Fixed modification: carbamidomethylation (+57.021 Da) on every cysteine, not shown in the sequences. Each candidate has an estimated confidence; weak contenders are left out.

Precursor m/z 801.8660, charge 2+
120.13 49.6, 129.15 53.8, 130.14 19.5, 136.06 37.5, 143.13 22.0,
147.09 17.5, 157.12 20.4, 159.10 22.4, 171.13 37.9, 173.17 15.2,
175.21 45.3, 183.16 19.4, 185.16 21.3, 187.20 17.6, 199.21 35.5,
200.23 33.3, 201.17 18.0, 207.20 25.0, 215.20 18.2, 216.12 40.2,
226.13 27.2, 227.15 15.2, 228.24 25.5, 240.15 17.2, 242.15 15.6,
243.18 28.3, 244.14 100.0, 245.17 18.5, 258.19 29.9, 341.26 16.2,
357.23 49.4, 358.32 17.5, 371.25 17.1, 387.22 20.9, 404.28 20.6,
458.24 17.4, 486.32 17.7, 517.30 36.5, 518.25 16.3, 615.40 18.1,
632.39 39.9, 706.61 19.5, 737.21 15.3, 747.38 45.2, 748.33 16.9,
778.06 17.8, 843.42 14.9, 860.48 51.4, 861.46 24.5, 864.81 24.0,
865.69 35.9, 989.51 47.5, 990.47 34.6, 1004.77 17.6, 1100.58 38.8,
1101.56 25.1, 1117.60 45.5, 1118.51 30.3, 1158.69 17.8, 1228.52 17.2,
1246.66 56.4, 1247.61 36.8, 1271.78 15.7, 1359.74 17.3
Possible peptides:
* NELEQELDDLNDR: 99%
Modified residues: none | Chemical formula: C64H103N19O29 | Monoisotopic mass: 1601.7169 Da | Precursor mass error: +0.3 ppm | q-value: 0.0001 | Neutral mass: 1601.717 Da | Order not shown by the fragments: N1-E2, N11-D12
Peak annotations:
120.13 49.6 = ?, 129.15 53.8 = ?, 130.14 19.5 = ?, 136.06 37.5 = ?, 143.13 22.0 = ?,
147.09 17.5 = ?, 157.12 20.4 = y1-H2O+, 159.10 22.4 = ?, 171.13 37.9 = ?, 173.17 15.2 = ?,
175.21 45.3 = y1+, 183.16 19.4 = ?, 185.16 21.3 = ?, 187.20 17.6 = ?, 199.21 35.5 = ?,
200.23 33.3 = ?, 201.17 18.0 = ?, 207.20 25.0 = ?, 215.20 18.2 = ?, 216.12 40.2 = a2+,
226.13 27.2 = b2-H2O+, 227.15 15.2 = ?, 228.24 25.5 = ?, 240.15 17.2 = ?, 242.15 15.6 = ?,
243.18 28.3 = ?, 244.14 100.0 = b2+, 245.17 18.5 = ?, 258.19 29.9 = ?, 341.26 16.2 = ?,
357.23 49.4 = b3+, 358.32 17.5 = b3+ 13C, 371.25 17.1 = ?, 387.22 20.9 = y3-NH3+, 404.28 20.6 = y3+,
458.24 17.4 = a4+, 486.32 17.7 = b4+, 517.30 36.5 = y4+, 518.25 16.3 = y4+ 13C, 615.40 18.1 = ?,
632.39 39.9 = y5+, 706.61 19.5 = ?, 737.21 15.3 = ?, 747.38 45.2 = y6+, 748.33 16.9 = y6+ 13C,
778.06 17.8 = ?, 843.42 14.9 = y7-NH3+, 860.48 51.4 = y7+, 861.46 24.5 = y7+ 13C, 864.81 24.0 = ?,
865.69 35.9 = ?, 989.51 47.5 = y8+, 990.47 34.6 = y8+ 13C, 1004.77 17.6 = ?, 1100.58 38.8 = y9-NH3+,
1101.56 25.1 = y9-NH3+ 13C, 1117.60 45.5 = y9+, 1118.51 30.3 = y9+ 13C, 1158.69 17.8 = ?, 1228.52 17.2 = ?,
1246.66 56.4 = y10+, 1247.61 36.8 = y10+ 13C, 1271.78 15.7 = ?, 1359.74 17.3 = y11+

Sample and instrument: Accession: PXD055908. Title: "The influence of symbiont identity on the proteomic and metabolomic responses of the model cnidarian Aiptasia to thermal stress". Organism(s): Exaiptasia diaphana. Sample conditions: material: host tissue fraction (symbionts removed). Proteins were digested with trypsin. Instrument: Orbitrap Fusion Lumos (fragmentation by HCD). Low-resolution MS/MS; allow 0.5 m/z on fragment masses.